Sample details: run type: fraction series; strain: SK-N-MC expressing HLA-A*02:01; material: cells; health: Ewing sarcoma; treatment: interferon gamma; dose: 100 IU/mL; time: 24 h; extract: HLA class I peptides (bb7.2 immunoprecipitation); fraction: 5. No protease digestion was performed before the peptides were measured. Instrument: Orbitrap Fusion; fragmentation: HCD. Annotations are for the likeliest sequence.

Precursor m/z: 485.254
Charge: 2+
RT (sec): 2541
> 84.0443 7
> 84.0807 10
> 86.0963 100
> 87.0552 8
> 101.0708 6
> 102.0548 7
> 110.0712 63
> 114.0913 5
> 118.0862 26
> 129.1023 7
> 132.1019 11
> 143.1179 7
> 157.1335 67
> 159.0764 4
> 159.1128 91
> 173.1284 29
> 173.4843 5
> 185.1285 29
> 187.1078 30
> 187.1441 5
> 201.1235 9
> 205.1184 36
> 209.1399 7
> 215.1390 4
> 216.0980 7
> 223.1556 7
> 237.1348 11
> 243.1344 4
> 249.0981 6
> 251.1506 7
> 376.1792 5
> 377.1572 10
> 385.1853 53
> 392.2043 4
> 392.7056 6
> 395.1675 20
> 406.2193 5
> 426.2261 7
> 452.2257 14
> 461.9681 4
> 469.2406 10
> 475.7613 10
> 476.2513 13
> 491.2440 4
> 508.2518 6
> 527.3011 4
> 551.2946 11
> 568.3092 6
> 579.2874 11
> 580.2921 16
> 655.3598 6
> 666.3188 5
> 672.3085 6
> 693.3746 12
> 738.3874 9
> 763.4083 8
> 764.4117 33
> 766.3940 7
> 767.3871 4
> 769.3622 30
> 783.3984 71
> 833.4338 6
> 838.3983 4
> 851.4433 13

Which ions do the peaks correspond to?
118.0862 y1 +V; 469.2406 y4 +HVD; 568.3092 y5 +V; 783.3984 y7 +SQ; 392.2043 y7(2+); 187.1078 b2 +SV; 159.1128 a2; 476.2513 prec-H2O(2+); 452.2257 internal SQVH; 84.0443 immonium Q-NH3; 101.0708 immonium Q; 110.0712 immonium H

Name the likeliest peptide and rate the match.
SVSQVHVDV, 95%

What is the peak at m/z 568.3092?
m/z 568.3092 represents y5, namely the last 5 residues (VHVDV), charge 1+.

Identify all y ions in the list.
y1, y4, y5 and y7.